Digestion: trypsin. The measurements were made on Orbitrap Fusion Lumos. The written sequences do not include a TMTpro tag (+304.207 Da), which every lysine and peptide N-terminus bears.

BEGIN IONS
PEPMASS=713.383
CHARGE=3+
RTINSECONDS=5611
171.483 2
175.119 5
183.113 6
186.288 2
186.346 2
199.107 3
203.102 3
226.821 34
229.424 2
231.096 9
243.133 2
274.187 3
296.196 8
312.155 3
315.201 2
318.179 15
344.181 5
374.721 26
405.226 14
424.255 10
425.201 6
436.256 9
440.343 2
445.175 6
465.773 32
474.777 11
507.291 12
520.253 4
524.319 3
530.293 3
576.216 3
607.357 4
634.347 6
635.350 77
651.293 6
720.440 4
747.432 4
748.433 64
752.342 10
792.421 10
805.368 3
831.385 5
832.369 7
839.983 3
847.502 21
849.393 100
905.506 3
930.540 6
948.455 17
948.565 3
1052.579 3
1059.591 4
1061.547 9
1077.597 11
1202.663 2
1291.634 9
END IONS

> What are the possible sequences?
* MAQLVTELVPTMDMVR	very strong, 99%

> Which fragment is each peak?
m/z 175.119: y1
m/z 199.107: internal PT
m/z 203.102: internal TE-CO
m/z 231.096: internal TE
m/z 243.133: internal EL
m/z 274.187: y2
m/z 344.181: internal TEL
m/z 405.226: y3
m/z 425.201: y7++
m/z 436.256: b1
m/z 445.175: internal PTMD
m/z 507.291: b2
m/z 520.253: y4
m/z 576.216: internal PTMDM
m/z 607.357: a3
m/z 635.350: b3
m/z 651.293: y5
m/z 720.440: a4
m/z 748.433: b4
m/z 752.342: y6
m/z 831.385: y7-H2O
m/z 832.369: y7-NH3
m/z 847.502: b5
m/z 849.393: y7
m/z 930.540: b6-H2O
m/z 948.455: y8
m/z 1059.591: b7-H2O
m/z 1061.547: y9
m/z 1077.597: b7
m/z 1291.634: y11

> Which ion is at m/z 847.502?
The peak at m/z 847.502 is the ion b5, which here means the first 5 residues (MAQLV), charge 1+.